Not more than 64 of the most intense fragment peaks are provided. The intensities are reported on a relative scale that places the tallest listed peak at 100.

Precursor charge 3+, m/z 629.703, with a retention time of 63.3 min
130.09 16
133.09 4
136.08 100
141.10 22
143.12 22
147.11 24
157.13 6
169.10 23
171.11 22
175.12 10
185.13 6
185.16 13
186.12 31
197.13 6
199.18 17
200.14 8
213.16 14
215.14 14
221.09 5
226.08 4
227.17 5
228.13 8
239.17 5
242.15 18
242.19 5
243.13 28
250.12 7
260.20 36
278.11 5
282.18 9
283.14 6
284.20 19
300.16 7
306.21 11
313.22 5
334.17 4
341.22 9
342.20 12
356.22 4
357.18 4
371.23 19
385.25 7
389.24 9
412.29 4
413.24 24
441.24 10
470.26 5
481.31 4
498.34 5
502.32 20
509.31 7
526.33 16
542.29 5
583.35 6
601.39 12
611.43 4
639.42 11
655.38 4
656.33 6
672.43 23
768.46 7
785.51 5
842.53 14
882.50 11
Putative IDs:
1. (cam)-LLKNIENYGLAVLEIK (80%)
2. LLK(cam)NIENYGLAVLEIK (5%)
Neutral mass: 1886.087 Da
Identified fragments under the best match:
  136.08 imm(Y)
  260.20 y2
  243.13 int IE
  147.11 y1
  672.43 y6
  143.12 a1
  171.11 b1
  502.32 y4
  371.23 y3-H2O
  284.20 b2
  242.15 int GLA
  526.33 b4
  130.09 y1-NH3
  213.16 int VL
  215.14 int IE-CO
  842.53 y8
  185.16 int VL-CO
  601.39 y5
  342.20 int VLE
  639.42 b5
  882.50 b7
  341.22 int GLAV
  389.24 y3
  200.14 int NI-CO
  228.13 int NI
  768.46 b6
  250.12 int NY-CO
  509.31 b4-NH3
  185.13 int LA
  157.13 int LA-CO
  278.11 int NY
  785.51 y7
  242.19 y2-H2O
  498.34 a4
  221.09 int YG
  356.22 int LEI
  412.29 b3
  357.18 int NIE
  334.17 int YGL

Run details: Protease: trypsin. Precursors were fragmented using HCD.